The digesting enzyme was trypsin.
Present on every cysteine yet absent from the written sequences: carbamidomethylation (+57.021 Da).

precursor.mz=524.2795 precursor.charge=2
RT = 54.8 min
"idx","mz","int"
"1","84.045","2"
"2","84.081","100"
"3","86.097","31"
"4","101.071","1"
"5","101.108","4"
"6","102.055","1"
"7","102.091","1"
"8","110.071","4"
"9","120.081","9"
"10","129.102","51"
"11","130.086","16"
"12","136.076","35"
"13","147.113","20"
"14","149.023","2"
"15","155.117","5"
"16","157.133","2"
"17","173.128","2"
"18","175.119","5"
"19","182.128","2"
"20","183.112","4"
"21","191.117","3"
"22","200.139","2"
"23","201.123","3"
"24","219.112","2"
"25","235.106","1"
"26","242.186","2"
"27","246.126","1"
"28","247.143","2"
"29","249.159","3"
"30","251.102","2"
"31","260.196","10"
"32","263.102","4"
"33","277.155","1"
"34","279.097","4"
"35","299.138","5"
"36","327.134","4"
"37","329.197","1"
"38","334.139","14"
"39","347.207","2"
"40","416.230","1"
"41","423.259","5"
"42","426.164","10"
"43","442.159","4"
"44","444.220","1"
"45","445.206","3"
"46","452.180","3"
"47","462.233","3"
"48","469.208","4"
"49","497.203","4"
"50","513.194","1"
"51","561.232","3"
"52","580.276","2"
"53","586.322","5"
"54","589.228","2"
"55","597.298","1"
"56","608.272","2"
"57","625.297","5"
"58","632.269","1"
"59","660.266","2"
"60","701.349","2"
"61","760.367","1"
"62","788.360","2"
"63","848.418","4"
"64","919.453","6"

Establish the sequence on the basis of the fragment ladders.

Given a precursor m/z of 524.2795 and a charge of 2+, the neutral mass equals 1046.544 Da.

y ions: C-terminus first, starting mass water plus a proton (19.018):
y1 147.113: +128.095 = K
y2 260.196: +113.083 = L/I
y3 423.259: +163.063 = Y
y4 586.322: +163.063 = Y
y5 701.349: +115.027 = D
y6 848.418: +147.069 = F
y7 919.453: +71.035 = A
From the end of the y ladder to the whole peptide (MH+): 128.10 = K

b ladder, read from the N-terminal end, beginning with a proton (1.007):
b2 200.139: +199.132 = a gap consistent with A + K
b3 347.207: +147.068 = F
b4 462.233: +115.026 = D
b5 625.297: +163.064 = Y
b6 788.360: +163.063 = Y
Step from the last b ion to MH+ less water: 241.18 = a gap consistent with K + L/I

KAFDYYLK matches; calculated mass 1046.544 Da. Telling L from I takes more than these masses.

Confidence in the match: 0.99
Fragment matches:
| m/z | ion |
|---|---|
| 84.081 | immonium K-NH3 |
| 129.102 | y1-H2O |
| 136.076 | immonium Y |
| 86.097 | immonium L/I |
| 147.113 | y1 |
| 130.086 | y1-NH3 |
| 334.139 | int. AFD |
| 426.164 | int. FDY |
| 260.196 | y2 |
| 120.081 | immonium F |
| 919.453 | y7 |
| 625.297 | b5 |
| 586.322 | y4 |
| 423.259 | y3 |
| 442.159 | int. DYY |
| 497.203 | int. AFDY |
| 848.418 | y6 |
| 101.108 | a1 |
| 183.112 | b2-NH3 |
| 462.233 | b4 |
| 445.206 | b4-NH3 |
| 200.139 | b2 |
| 701.349 | y5 |
| 788.360 | b6 |
| 182.128 | b2-H2O |
| 242.186 | y2-H2O |
| 589.228 | int. FDYY |
| 608.272 | b5-NH3 |
| 347.207 | b3 |
| 329.197 | b3-H2O |
| 760.367 | a6 |
| 597.298 | a5 |
| 444.220 | b4-H2O |